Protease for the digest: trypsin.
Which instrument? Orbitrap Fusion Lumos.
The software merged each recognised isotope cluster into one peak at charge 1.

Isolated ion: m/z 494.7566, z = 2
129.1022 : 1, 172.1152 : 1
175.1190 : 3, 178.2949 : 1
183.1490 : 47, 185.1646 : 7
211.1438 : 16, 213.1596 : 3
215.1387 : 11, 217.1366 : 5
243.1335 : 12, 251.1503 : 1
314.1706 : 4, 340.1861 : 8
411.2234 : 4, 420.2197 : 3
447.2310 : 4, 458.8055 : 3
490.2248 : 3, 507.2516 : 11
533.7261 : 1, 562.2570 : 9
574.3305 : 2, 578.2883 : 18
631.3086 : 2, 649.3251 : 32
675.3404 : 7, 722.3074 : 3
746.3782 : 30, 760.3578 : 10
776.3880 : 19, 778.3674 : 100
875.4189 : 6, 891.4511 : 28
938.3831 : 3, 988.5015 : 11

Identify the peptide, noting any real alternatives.
PIEAASSGTR [99%]

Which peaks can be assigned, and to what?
{"y1": 175.1190, "a2": 183.1490, "b2": 211.1438, "IE-CO internal": 215.1387, "IE internal": 243.1335, "IEA internal": 314.1706, "b3": 340.1861, "b4": 411.2234, "y4": 420.2197, "y5-NH3": 490.2248, "y5": 507.2516, "y6": 578.2883, "y7-H2O": 631.3086, "y7": 649.3251, "y8-H2O": 760.3578, "y8": 778.3674, "y9": 891.4511, "parent": 988.5015}

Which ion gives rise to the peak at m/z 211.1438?
That's b2 at m/z 211.1438, in other words the first 2 residues (PI), charge 1+.

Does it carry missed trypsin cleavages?
Zero missed sites.

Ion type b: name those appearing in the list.
b2, b3 and b4.

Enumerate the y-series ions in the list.
y1, y4, y5, y6, y7, y8 and y9.